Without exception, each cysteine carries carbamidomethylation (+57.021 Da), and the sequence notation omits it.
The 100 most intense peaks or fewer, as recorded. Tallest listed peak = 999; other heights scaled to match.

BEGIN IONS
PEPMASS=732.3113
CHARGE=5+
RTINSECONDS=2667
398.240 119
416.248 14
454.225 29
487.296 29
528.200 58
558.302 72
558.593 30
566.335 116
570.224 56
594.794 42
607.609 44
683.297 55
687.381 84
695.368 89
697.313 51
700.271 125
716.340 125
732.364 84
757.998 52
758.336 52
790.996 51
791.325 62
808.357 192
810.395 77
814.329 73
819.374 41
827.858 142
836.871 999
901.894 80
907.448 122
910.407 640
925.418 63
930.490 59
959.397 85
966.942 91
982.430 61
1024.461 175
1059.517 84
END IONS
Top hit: KPATPAEDDEDDDIDLFGS[+79.9663]DNEEEDKEAAQLR, 99%
Mods: phosphorylation on S19 | Theoretical neutral mass: 3656.5163 Da | Error: +1.0 ppm | Intensity explained: 74% | Bond coverage: 14 of 31 | From protein: Elongation factor 1-delta (EEF1D, P29692) | Taxon: Homo sapiens | Precursor neutral mass: 3656.520 Da
Peak assignments: 836.871 = y15-H3PO4²⁺; 910.407 = y16-H3PO4²⁺; 808.357 = y14-H3PO4²⁺; 1024.461 = y18-H3PO4²⁺; 700.271 = b13²⁺; 716.340 = y12²⁺; 398.240 = b4; 566.335 = b6; 966.942 = y17-H3PO4²⁺; 695.368 = b7; 959.397 = y16²⁺; 687.381 = y6; 1059.517 = y9; 810.395 = b8; 814.329 = b15²⁺; 925.418 = b9; 930.490 = y8; 594.794 = y10²⁺; 487.296 = y4

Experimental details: The sample comes from Homo sapiens. The sample: strain: P31/FUJ; material: acute myeloid leukaemia cell line cells; health: acute myeloid leukaemia; treatment: cytarabine; dose: 2 µM; time: 2 h; extract: phosphopeptide enrichment (TiO2). Enzyme used for proteolysis: trypsin. Which instrument? Q Exactive.